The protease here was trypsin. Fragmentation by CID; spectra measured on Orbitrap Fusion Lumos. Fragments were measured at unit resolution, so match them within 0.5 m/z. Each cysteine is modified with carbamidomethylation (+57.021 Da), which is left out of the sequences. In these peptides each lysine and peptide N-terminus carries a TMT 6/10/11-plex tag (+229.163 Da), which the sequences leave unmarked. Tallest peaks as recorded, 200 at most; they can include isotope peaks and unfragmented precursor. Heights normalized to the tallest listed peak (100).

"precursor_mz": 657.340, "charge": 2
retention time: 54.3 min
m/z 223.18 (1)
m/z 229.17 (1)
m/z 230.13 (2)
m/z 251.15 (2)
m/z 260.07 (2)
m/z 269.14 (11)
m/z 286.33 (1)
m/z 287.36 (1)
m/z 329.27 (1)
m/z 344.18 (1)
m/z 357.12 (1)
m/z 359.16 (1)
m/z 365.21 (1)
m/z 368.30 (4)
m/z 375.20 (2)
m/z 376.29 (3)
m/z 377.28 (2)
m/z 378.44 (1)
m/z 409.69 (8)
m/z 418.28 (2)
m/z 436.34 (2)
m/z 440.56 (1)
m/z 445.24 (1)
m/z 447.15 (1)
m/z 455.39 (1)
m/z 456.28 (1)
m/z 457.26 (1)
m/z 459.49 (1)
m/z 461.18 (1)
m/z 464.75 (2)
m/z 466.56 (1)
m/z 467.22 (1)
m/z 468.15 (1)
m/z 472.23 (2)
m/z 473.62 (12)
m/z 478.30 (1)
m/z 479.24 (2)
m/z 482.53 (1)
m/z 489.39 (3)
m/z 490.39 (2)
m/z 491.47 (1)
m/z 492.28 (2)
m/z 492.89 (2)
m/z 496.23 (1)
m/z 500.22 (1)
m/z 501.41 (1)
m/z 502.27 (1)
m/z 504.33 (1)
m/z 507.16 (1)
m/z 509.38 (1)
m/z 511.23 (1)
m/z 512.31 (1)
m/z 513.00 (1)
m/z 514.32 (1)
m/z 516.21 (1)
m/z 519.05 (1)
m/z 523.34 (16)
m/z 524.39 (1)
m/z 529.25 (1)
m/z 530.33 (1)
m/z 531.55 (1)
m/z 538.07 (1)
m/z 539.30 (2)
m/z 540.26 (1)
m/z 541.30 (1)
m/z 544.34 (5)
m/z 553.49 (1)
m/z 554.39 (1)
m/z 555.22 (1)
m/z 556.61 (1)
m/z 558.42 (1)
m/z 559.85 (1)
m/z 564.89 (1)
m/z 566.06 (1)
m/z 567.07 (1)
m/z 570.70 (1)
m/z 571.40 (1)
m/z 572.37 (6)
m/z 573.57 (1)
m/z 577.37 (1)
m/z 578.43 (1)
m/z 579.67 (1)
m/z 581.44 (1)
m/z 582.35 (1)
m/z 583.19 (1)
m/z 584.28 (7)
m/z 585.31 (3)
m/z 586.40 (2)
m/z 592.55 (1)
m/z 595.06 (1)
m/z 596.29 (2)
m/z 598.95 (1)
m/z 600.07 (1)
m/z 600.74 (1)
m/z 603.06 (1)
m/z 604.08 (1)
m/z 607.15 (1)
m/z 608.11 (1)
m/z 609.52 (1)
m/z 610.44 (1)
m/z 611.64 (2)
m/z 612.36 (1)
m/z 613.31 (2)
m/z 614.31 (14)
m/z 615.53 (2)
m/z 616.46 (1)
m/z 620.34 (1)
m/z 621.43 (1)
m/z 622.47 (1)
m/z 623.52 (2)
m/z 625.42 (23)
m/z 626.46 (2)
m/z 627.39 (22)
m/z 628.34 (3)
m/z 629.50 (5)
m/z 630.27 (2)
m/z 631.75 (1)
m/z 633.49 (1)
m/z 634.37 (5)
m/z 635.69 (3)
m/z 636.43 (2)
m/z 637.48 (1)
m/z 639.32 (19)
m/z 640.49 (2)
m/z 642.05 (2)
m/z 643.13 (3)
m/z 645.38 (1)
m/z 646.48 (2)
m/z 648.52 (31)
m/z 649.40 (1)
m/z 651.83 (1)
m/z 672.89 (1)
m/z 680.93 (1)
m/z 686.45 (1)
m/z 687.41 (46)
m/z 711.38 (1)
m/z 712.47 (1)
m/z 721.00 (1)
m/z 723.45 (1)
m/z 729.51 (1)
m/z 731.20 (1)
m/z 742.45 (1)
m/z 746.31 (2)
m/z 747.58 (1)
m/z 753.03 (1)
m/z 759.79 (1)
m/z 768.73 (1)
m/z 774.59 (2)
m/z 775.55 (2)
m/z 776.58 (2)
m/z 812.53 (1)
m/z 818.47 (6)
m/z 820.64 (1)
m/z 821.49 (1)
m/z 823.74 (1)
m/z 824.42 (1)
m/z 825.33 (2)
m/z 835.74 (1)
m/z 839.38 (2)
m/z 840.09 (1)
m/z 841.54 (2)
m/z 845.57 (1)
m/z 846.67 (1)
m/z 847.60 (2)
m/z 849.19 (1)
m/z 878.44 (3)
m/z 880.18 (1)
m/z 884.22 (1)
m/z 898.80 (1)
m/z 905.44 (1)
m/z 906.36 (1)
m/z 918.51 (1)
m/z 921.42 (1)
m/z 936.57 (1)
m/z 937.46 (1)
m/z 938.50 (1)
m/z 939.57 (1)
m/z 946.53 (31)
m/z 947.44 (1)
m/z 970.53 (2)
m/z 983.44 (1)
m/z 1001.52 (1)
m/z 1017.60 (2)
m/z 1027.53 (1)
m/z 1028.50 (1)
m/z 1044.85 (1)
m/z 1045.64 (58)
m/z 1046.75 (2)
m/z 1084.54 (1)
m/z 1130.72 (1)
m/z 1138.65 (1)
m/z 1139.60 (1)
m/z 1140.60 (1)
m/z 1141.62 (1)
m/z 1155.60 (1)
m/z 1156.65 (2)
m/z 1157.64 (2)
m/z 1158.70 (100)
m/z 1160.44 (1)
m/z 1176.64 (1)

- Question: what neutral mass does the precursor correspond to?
  Neutral mass = 2 × (m/z − 1.00728) = 1312.665 Da.

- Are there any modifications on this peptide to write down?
  No, none.

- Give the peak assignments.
  269.14 -> y(2) +LH, 368.30 -> y(3) +V, 627.39 -> y(5) +MQ, 841.54 -> y(7) +VD, 572.37 -> b(3) +NEV, 687.41 -> b(4) +D, 818.47 -> b(5) +M, 946.53 -> b(6) +Q, 1045.64 -> b(7) +V, 1158.70 -> b(8) +L, 251.15 -> y(2)-H2O, 544.34 -> a(3), 648.52 -> p-H2O^2, 573.57 -> b(3)+i, 628.34 -> y(5)+i, 947.44 -> b(6)+i, 1046.75 -> b(7)+i

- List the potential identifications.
  NEVDMQVLH (0.99)